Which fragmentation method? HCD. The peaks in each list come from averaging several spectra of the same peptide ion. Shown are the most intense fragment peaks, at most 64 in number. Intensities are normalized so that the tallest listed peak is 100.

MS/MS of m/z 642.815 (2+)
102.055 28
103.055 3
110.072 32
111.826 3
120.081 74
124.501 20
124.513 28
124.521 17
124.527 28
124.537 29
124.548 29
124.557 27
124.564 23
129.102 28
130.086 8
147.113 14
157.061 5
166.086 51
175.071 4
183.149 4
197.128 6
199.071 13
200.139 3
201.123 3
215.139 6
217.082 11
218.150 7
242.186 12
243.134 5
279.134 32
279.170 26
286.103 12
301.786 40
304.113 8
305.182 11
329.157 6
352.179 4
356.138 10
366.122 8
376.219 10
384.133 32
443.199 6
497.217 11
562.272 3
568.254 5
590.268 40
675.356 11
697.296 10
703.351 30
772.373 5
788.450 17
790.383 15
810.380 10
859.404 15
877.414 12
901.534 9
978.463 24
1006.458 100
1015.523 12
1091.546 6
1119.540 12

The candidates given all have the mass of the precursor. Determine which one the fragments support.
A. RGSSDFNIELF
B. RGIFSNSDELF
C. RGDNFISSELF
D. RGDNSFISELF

Candidate C: RGDNFISSELF.

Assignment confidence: 99%
Fragment ions: 102.06: imm. E; 120.08: imm. F; 166.09: y1; 279.17: y2; 286.10: SSE-H2O internal; 304.11: SSE internal; 329.16: b3; 352.18: b6 2+; 443.20: b4; 562.27: a5; 590.27: b5; 675.36: a6; 703.35: b6; 772.37: b7-H2O; 790.38: b7; 859.40: b8-H2O; 877.41: b8; 978.46: a9; 1006.46: b9; 1091.55: a10; 1119.54: b10